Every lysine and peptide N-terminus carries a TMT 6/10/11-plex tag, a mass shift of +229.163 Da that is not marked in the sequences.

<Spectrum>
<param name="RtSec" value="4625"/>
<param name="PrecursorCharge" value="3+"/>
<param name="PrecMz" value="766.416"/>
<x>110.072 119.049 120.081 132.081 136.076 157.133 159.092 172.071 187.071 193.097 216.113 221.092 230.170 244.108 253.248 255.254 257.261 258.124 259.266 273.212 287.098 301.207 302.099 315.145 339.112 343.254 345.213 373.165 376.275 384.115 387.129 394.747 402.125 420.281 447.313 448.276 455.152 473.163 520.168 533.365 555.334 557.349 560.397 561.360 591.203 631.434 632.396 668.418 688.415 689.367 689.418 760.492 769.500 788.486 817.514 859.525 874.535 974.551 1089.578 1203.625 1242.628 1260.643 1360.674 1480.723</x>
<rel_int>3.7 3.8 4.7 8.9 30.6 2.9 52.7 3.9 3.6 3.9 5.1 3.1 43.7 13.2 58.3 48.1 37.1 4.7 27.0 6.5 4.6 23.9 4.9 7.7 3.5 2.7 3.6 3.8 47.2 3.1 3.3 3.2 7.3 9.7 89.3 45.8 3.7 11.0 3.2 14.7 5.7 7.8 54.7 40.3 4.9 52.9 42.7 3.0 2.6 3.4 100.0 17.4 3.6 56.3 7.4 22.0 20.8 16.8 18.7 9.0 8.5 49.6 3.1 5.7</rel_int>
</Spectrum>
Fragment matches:
ion	m/z
y1	376.275
y2	447.313
y3	560.397
y4	631.434
y5	817.514
y6	874.535
b1	301.207
b2	448.276
b3	561.360
b4	632.396
b5	689.418
b6	788.486
b7	859.525
b8	974.551
b9	1089.578
b10	1203.625
b11	1260.643
b13	1480.723
b11-H2O	1242.628
a1	273.212
a2	420.281
a3	533.365
a6	760.492
int NG	172.071
int AD	187.071
int GY-CO	193.097
int GW-CO	216.113
int GY	221.092
int GW	244.108
int WA	258.124
int DNG	287.098
int ADD	302.099
int GWA	315.145
int DDNG	402.125
immonium F	120.081
immonium Y	136.076
immonium W	159.092
whole tag	230.170
Suggested sequence: AFIAGVADDNGYGWAIAK (confidence 0.99)
Modifications: only the fixed ones | Explained intensity: 78% | Backbone bonds with an ion: 17 of 17 | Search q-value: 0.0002 | Precursor neutral mass: 2296.226 Da

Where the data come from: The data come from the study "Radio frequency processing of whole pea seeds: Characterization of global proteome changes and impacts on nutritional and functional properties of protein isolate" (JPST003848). Organism(s): Lathyrus oleraceus subsp. oleraceus. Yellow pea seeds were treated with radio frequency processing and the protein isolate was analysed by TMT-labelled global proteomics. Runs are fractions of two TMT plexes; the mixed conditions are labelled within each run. Experimental condition: material: seed protein isolate. The digest was prepared with trypsin. Data were collected on Q Exactive.